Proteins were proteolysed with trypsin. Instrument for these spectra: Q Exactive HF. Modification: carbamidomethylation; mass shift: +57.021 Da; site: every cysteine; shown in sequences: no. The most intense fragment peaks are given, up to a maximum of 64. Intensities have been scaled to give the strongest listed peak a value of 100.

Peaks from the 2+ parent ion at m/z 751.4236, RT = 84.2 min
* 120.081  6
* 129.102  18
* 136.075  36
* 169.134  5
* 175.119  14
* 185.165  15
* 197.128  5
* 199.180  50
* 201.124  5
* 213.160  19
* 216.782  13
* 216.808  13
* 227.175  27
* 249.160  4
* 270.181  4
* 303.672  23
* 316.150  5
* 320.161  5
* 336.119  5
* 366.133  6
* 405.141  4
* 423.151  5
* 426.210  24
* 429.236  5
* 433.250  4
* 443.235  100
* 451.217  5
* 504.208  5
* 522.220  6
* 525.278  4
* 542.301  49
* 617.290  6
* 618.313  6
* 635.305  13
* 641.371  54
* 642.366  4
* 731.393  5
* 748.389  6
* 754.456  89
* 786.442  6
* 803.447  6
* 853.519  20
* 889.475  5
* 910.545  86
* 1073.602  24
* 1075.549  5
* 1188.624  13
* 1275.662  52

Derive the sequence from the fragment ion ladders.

Since the precursor at m/z 751.4236 has charge 2+, its neutral mass is 1500.833 Da.

y fragments, read from the C-terminus, starting with one water and one proton (19.018):
y1 175.119: +156.101 = R
y? 443.235: +268.116 = maybe H + M; order not shown
y? 542.301: +99.066 = V
y? 641.371: +99.070 = V
y? 754.456: +113.085 = L/I
y? 853.519: +99.063 = V
y? 910.545: +57.026 = G
y? 1073.602: +163.057 = Y
y? 1188.624: +115.022 = D
y? 1275.662: +87.038 = S
Delta (MH+ - last y): 226.18 = maybe L/I + L/I

Here is the b series, read from the N-terminus and starting from a proton (1.007):
b2 227.175: +226.168 = maybe L/I + L/I
b4 429.236: +202.061 = maybe A + M, or D + S; order not shown
b? 748.389: +319.153 = maybe R + Y; order not shown

Sequence with mass gaps: <gap 226.168>SDYGVLVV<gap 268.116>R. Each L may be isoleucine.

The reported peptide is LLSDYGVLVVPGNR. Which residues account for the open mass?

226.168 Da is LL, whose residues add up to 226.168.
268.116 Da is PGN, whose residues add up to 268.117.
Whole peptide: calculated 1500.830 Da, measured 1500.833.

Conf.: high, 99%
Ions assigned:
175.119,y1 +R
443.235,y4 +PGN
542.301,y5 +V
641.371,y6 +V
754.456,y7 +L
853.519,y8 +V
910.545,y9 +G
1073.602,y10 +Y
1188.624,y11 +D
1275.662,y12 +S
227.175,b2 +LL
429.236,b4 +SD
748.389,b7 +YGV
426.210,y4-17
525.278,y5-17
199.180,a2
169.134,int. VP-28
185.165,int. VL-28
197.128,int. VP
201.124,int. LS
213.160,int. VL
270.181,int. GVL
316.150,int. LSD
320.161,int. YGV
336.119,int. DYG
423.151,int. SDYG
136.075,imm. Y